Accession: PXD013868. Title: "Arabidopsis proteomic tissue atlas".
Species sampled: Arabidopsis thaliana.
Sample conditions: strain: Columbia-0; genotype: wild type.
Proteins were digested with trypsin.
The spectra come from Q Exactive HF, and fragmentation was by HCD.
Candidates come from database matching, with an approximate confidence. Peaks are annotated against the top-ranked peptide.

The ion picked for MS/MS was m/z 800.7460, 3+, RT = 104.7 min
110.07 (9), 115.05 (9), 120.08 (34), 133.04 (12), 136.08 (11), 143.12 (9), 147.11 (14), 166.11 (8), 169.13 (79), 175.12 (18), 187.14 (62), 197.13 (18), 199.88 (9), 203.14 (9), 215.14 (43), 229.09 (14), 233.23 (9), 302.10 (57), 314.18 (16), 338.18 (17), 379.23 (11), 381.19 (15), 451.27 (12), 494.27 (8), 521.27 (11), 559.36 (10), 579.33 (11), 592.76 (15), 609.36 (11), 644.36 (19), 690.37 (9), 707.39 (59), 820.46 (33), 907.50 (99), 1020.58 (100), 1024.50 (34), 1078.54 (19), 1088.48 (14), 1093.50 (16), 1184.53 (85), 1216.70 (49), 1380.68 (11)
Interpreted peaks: [(175.12, "y1"), (338.18, "y2"), (451.27, "y3"), (579.33, "y4"), (707.39, "y5"), (820.46, "y6"), (907.50, "y7"), (1020.58, "y8"), (1216.70, "y10"), (215.14, "b2"), (1024.50, "b9"), (1184.53, "b10"), (592.76, "b10(2+)"), (690.37, "y5-NH3"), (197.13, "b2-H2O"), (187.14, "a2"), (110.07, "immonium H"), (133.04, "immonium C(cam)"), (136.08, "immonium Y")]
Top candidate: TLDEISHDLC(+57.02)PVLSIQQLYR [0.99]
Mods: carbamidomethylation on C10; Theoretical neutral mass: 2399.2155 Da; Error: +0.3 ppm; Backbone bonds with an ion: 11 of 19